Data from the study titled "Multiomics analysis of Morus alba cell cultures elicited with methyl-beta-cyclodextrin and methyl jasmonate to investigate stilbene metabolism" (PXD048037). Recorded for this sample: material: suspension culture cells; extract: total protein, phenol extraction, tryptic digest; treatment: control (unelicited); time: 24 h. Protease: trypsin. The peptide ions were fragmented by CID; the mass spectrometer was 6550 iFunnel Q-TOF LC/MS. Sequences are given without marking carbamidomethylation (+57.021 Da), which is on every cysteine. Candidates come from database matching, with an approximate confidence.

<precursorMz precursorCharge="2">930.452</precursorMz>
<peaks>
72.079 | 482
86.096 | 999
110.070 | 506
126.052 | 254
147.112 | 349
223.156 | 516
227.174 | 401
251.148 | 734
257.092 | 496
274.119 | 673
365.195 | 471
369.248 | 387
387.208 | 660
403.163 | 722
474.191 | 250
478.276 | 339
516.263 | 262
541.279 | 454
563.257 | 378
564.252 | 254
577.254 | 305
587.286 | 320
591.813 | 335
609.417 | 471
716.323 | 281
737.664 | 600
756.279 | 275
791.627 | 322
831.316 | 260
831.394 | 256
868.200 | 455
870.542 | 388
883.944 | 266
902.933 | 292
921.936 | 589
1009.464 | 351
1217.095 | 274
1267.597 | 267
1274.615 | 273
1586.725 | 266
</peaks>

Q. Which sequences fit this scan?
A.
  HLNLDFDLITDEETGK (prob. 0.99)

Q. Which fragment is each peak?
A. 86.096 = L/I immonium, 110.070 = H immonium, 147.112 = y1, 223.156 = a2, 251.148 = b2, 365.195 = b3, 478.276 = b4, 541.279 = b9++, 563.257 = y5, 591.813 = b10++, 921.936 = prec-NH3++, 1267.597 = y11

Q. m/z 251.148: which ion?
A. m/z 251.148 is due to b2, that is, the first 2 residues (HL), charge 1+.